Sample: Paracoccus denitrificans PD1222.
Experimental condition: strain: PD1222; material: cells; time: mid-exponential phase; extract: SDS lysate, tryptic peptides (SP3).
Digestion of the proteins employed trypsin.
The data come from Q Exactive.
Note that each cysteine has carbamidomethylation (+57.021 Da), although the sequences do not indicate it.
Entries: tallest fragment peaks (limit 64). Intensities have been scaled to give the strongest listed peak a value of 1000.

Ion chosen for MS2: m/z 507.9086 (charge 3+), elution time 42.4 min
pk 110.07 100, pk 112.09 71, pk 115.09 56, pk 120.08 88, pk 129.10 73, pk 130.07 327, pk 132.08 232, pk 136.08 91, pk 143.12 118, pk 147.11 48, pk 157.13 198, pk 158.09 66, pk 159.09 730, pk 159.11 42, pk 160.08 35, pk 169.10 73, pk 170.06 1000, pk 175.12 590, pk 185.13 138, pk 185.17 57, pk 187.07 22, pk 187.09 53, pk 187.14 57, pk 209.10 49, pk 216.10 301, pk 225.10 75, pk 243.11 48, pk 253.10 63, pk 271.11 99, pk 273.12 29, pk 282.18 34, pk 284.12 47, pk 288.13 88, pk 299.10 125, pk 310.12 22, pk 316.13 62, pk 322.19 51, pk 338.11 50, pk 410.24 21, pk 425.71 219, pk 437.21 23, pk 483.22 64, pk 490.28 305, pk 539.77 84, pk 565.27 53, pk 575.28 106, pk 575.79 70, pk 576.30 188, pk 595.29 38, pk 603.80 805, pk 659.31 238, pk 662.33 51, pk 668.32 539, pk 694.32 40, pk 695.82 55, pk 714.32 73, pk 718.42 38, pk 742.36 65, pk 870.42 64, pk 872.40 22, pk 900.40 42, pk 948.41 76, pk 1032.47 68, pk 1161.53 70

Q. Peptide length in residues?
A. Its length is 12 residues.

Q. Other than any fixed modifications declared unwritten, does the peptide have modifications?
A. Negative.

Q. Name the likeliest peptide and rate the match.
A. WEGALDREQFDR
Chance of being right: 99%

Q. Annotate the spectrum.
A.
m/z 175.12: y1
m/z 437.21: y3
m/z 565.27: y4
m/z 694.32: y5
m/z 425.71: y6++
m/z 483.22: y7++
m/z 539.77: y8++
m/z 575.28: y9++
m/z 603.80: y10++
m/z 668.32: y11++
m/z 316.13: b2
m/z 158.09: y1-NH3
m/z 273.12: y2-NH3
m/z 948.41: y7-NH3
m/z 595.29: y10-NH3++
m/z 659.31: y11-H2O++
m/z 288.13: a2
m/z 157.13: internal AL-CO
m/z 185.13: internal AL
m/z 187.07: internal EG
m/z 112.09: imm R-NH3
m/z 120.08: imm F
m/z 159.09: imm W

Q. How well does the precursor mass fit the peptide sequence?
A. Calculated m/z 507.9075 implies an error of +2.1 ppm.

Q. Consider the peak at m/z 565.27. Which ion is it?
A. That peak, m/z 565.27, is y4: the last 4 residues (QFDR), charge 1+.

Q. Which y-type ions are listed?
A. y1, y3, y4, y5, y6, y7, y8, y9, y10 and y11.

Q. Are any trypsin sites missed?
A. After R7; 1 in total.